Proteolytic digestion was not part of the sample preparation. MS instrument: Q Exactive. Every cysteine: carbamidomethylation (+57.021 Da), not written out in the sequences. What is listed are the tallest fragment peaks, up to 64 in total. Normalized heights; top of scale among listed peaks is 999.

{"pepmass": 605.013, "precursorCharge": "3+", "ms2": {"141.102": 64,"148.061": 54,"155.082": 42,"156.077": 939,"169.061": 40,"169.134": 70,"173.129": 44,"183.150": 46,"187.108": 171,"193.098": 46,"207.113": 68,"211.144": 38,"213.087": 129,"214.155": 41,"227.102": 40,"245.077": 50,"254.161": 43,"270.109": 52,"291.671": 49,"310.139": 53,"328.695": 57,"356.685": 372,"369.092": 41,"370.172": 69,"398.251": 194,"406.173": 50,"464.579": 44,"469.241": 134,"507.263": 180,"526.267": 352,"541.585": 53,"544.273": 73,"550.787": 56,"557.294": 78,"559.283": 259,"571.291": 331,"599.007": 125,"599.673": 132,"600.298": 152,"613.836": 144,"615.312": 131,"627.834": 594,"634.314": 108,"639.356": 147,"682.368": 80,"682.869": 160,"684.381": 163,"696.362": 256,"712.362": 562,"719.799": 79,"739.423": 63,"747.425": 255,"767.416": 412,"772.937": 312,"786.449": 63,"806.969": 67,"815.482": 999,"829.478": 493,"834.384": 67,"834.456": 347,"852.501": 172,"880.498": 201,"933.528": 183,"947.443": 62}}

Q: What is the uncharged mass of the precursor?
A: (m/z − 1.00728) × 3 = 1812.017 Da.

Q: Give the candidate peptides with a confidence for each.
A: RLQPSGQLVSPRPAGLH
Conf.: 99%

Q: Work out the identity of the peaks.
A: y1 = 156.077, b5^2 = 291.671, internal-QPSG = 370.172, b3 = 398.251, precursor-H2O^3 = 599.007, b6 = 639.356, a7 = 739.423, y7 = 747.425, b7 = 767.416, b15^2 = 772.937, b16^2 = 829.478, y8 = 834.456, a8 = 852.501, b8 = 880.498, y9 = 933.528